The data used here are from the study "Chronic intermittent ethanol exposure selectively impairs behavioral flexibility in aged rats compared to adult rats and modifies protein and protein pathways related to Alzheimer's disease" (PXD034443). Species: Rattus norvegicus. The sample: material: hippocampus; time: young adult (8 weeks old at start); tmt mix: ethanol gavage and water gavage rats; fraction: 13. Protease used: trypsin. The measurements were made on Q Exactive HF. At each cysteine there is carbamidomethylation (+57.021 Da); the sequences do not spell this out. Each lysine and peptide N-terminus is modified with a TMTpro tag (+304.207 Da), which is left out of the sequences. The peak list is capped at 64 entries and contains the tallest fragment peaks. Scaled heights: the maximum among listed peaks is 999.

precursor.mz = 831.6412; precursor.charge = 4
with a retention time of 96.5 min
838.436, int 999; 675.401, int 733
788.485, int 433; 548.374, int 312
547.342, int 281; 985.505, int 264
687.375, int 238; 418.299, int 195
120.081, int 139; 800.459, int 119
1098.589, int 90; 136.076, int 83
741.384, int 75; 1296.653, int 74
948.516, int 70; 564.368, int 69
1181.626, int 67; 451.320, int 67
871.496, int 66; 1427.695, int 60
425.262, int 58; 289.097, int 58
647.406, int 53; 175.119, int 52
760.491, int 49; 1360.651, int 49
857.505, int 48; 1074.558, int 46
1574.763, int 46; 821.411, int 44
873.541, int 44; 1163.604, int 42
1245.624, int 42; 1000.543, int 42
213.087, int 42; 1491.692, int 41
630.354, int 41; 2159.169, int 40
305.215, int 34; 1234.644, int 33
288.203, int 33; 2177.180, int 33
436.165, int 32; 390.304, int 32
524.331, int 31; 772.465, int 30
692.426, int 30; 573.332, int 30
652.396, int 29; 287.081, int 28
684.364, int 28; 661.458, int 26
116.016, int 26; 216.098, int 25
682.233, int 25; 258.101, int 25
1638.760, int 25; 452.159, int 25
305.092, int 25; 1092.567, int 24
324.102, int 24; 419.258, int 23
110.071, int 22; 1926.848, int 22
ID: IEQLCSGAAYCQFMDM(ox)LFPGCVHLR, 99%
Mods: oxidation on M16; Theoretical neutral mass: 3322.5390 Da; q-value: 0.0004; Protein match: Microtubule-associated protein RP/EB family member 3 (Mapre3, Q5XIT1); Taxon: Rattus norvegicus; Precursor neutral mass: 3322.536 Da; Order taken from the database: S6-G7, C11-Q12
Peak labels: y1 (175.119) | y2 (288.203) | y3 (425.262) | y4 (524.331) | y5 (684.364) | y6 (741.384) | y7 (838.436) | y8 (985.505) | y9 (1098.589) | y10 (1245.624) | y11 (1360.651) | y12 (1491.692) | y13 (1638.760) | y15 (1926.848) | b1 (418.299) | b2 (547.342) | b3 (675.401) | b4 (788.485) | b5 (948.516) | b7 (1092.567) | b8 (1163.604) | b9 (1234.644) | y7-NH3 (821.411) | y10-CH4SO (1181.626) | y11-CH4SO (1296.653) | y12-CH4SO (1427.695) | y13-CH4SO (1574.763) | b7-H2O (1074.558) | a1 (390.304) | a3 (647.406) | a4 (760.491) | int. SGA (216.098) | int. CSG-H2O (287.081) | int. CQ (289.097) | int. CSG (305.092) | int. YC (324.102) | int. CQF (436.165) | int. YCQ (452.159) | immonium H (110.071) | immonium F (120.081) | immonium Y (136.076) | whole tag (305.215)